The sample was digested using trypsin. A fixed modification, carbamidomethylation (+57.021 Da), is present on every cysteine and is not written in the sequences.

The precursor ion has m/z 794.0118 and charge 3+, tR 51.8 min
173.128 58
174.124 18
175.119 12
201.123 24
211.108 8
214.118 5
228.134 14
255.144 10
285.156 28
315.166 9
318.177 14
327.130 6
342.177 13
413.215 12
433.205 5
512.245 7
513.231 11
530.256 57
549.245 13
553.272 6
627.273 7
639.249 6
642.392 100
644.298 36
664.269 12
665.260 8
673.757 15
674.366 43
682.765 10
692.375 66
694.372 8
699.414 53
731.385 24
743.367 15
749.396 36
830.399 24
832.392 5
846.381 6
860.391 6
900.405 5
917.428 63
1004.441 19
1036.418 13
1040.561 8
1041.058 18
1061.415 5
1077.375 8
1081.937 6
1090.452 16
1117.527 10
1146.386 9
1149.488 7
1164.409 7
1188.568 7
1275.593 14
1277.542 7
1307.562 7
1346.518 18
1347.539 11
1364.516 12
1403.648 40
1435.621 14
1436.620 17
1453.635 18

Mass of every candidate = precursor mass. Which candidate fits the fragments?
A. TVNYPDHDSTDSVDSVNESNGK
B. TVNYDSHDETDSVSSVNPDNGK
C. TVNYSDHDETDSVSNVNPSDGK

The answer is TVNYDSHDETDSVSSVNPDNGK, option B. Ion types: b and y; matched: 4 for A, 14 for B and 9 for C.

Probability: 99%
Fragment annotation:
mz,ion
173.128,a2
201.123,b2
315.166,b3
318.177,y3
327.130,int(NPD)
433.205,y4
512.245,y5-H2O
513.231,y5-NH3
530.256,y5
627.273,y6-NH3
639.249,b11^2+
644.298,y6
673.757,b12-H2O^2+
682.765,b12^2+
743.367,y7
830.399,y8
900.405,y9-NH3
917.428,y9
1061.415,b9
1081.937,y20-NH3^2+
1090.452,y20^2+
1346.518,b12-H2O
1364.516,b12